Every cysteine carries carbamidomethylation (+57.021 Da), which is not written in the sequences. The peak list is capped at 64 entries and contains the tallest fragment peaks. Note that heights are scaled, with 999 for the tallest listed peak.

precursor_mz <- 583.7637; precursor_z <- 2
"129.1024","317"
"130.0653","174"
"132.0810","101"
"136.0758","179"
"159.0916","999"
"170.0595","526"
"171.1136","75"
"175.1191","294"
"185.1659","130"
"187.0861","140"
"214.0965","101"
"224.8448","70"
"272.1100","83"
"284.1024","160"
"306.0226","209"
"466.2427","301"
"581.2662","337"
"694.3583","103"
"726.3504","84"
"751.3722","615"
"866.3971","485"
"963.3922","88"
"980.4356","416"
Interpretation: WNDGLDQYR (confident)
Modifications: none | Formula: C51H71N15O17 | Monoisotopic mass: 1165.5152 Da | Matched intensity: 66% | Backbone bonds with an ion: 7 of 8 | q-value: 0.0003 | Stretches of unproven order: Q7-Y8
Fragment ions:
"129.1024","317" (?)
"130.0653","174" (?)
"132.0810","101" (?)
"136.0758","179" (Y immonium)
"159.0916","999" (W immonium)
"170.0595","526" (?)
"171.1136","75" (GL internal)
"175.1191","294" (y1)
"185.1659","130" (?)
"187.0861","140" (?)
"214.0965","101" (?)
"224.8448","70" (?)
"272.1100","83" (?)
"284.1024","160" (b2-NH3)
"306.0226","209" (?)
"466.2427","301" (y3)
"581.2662","337" (y4)
"694.3583","103" (y5)
"726.3504","84" (?)
"751.3722","615" (y6)
"866.3971","485" (y7)
"963.3922","88" (?)
"980.4356","416" (y8)

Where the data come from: Sampled organism(s): Homo sapiens. Recorded for this sample: run type: fraction series; material: kidney cortex biopsy, pooled; fraction: gel slice 11. Proteins were subjected to digestion with trypsin. Mass spectrometer: Q Exactive HF.